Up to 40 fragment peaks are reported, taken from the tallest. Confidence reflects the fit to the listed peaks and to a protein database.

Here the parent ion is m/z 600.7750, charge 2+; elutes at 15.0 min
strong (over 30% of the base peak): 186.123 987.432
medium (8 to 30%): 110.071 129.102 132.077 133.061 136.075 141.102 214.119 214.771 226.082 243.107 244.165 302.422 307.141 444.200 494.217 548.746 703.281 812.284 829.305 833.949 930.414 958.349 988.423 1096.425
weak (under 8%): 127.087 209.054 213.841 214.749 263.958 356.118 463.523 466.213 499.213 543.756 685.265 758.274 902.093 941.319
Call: NVGGGLSGDHC(cam)K
Assignment confidence: secure, 99%
Mods: carbamidomethylation on C11; Formula: C47H77N17O18S; Monoisotopic mass: 1199.5353 Da; Bonds covered: 6 of 11; Measured neutral mass: 1199.535 Da; Cleavage: one end was not made by the enzyme; Order not fixed by the main ion series: G4-L6, S7-D9, C11-K12
Interpreted peaks: 110.071 -> Imm-H; 129.102 -> y1-H2O; 186.123 -> a2; 214.119 -> b2; 307.141 -> y2; 444.200 -> y3; 494.217 -> y10(2+); 543.756 -> y11(2+); 685.265 -> y6-H2O; 703.281 -> y6; 930.414 -> y9; 987.432 -> y10

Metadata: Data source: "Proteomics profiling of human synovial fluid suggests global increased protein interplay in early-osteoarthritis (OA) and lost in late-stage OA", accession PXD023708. Sample species: Homo sapiens. Sample details: material: synovial fluid; clinical group: knee osteoarthritis. Proteins were digested with trypsin. Precursors were fragmented using HCD; instrument: Q Exactive HF-X.